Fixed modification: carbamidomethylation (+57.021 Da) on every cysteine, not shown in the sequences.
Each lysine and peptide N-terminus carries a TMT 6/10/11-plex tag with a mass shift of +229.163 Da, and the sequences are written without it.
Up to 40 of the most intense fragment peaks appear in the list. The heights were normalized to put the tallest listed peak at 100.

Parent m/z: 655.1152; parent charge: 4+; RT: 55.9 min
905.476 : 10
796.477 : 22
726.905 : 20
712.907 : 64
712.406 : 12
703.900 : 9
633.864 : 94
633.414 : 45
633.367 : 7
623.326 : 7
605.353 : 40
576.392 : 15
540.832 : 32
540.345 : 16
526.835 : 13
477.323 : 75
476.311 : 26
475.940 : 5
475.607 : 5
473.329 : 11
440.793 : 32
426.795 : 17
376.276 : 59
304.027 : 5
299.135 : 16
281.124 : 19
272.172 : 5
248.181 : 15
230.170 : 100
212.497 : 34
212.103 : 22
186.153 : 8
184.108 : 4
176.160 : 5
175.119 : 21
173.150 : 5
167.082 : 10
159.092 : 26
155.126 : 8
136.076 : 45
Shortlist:
  KGVHAEEGWPNSAYGVTK, very strong
Formula: C110[13C]12H188N27[15N]3O33; Calculated monoisotopic mass: 2616.4269 Da; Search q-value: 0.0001; Organism: Mus musculus; Observed mass: 2616.432 Da
Assignments: Y immonium 136.08, W immonium 159.09, internal-PN-CO 184.11, internal-PN 212.10, cleaved tag 230.17, internal-PNS-H2O 281.12, internal-PNS 299.14, y1 376.28, b4++ 440.79, b5++ 476.31, y2 477.32, b6++ 540.83, y3 576.39, b7++ 605.35, y4 633.41, b8++ 633.86, b9++ 726.91, y5 796.48

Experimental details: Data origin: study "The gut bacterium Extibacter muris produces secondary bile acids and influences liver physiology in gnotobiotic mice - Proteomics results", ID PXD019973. The sample was obtained from Mus musculus. Liver lysed in urea/CHAPS buffer, desalted, TMT-10-plex labelled; nano-UPLC (C18, 150 min gradient) on Q Exactive HF; search against mouse UniProt in ProteomeDiscoverer 2.2. The sample: material: liver. The proteins underwent trypsin digestion. Run on Q Exactive HF.